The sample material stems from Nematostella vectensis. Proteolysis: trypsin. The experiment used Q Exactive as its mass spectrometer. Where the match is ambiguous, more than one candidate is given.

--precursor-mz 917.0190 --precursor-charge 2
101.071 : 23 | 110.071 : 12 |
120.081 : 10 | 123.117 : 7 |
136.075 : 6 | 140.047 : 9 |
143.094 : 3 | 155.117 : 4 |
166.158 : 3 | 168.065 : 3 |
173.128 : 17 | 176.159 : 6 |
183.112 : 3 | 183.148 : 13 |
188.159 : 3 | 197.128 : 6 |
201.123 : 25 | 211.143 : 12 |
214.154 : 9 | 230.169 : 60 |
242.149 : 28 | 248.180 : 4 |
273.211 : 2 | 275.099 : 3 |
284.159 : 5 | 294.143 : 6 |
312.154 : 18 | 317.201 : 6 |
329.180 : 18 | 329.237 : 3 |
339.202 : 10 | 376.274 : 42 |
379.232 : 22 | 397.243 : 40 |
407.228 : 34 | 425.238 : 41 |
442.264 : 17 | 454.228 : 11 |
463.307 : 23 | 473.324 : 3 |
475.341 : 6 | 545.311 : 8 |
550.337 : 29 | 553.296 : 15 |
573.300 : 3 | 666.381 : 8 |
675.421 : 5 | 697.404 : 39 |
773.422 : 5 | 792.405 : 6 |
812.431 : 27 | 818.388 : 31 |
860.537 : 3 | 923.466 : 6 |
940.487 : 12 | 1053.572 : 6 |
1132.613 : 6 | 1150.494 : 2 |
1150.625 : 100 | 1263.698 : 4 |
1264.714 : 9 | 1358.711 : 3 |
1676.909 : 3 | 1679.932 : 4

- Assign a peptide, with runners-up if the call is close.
  QLSLQIPLQDFSSK(+229.16) - firm, 99%

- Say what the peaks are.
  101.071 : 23 a1 | 110.071 : 12 unknown |
120.081 : 10 F immonium | 123.117 : 7 unknown |
136.075 : 6 unknown | 140.047 : 9 unknown |
143.094 : 3 unknown | 155.117 : 4 unknown |
166.158 : 3 unknown | 168.065 : 3 unknown |
173.128 : 17 internal LS-CO | 176.159 : 6 unknown |
183.112 : 3 internal LS-H2O | 183.148 : 13 internal IP-CO |
188.159 : 3 unknown | 197.128 : 6 unknown |
201.123 : 25 internal LS | 211.143 : 12 internal IP |
214.154 : 9 a2 | 230.169 : 60 tag ion |
242.149 : 28 b2 | 248.180 : 4 unknown |
273.211 : 2 unknown | 275.099 : 3 unknown |
284.159 : 5 unknown | 294.143 : 6 unknown |
312.154 : 18 b3-NH3 | 317.201 : 6 unknown |
329.180 : 18 b3 | 329.237 : 3 unknown |
339.202 : 10 internal QIP | 376.274 : 42 y1 |
379.232 : 22 unknown | 397.243 : 40 unknown |
407.228 : 34 unknown | 425.238 : 41 b4-NH3 |
442.264 : 17 b4 | 454.228 : 11 internal PLQD |
463.307 : 23 y2 | 473.324 : 3 unknown |
475.341 : 6 unknown | 545.311 : 8 unknown |
550.337 : 29 y3 | 553.296 : 15 b5-NH3 |
573.300 : 3 unknown | 666.381 : 8 b6-NH3 |
675.421 : 5 unknown | 697.404 : 39 y4 |
773.422 : 5 unknown | 792.405 : 6 unknown |
812.431 : 27 y5 | 818.388 : 31 unknown |
860.537 : 3 unknown | 923.466 : 6 y6-NH3 |
940.487 : 12 y6 | 1053.572 : 6 y7 |
1132.613 : 6 y8-H2O | 1150.494 : 2 unknown |
1150.625 : 100 y8 | 1263.698 : 4 y9 |
1264.714 : 9 unknown | 1358.711 : 3 unknown |
1676.909 : 3 unknown | 1679.932 : 4 unknown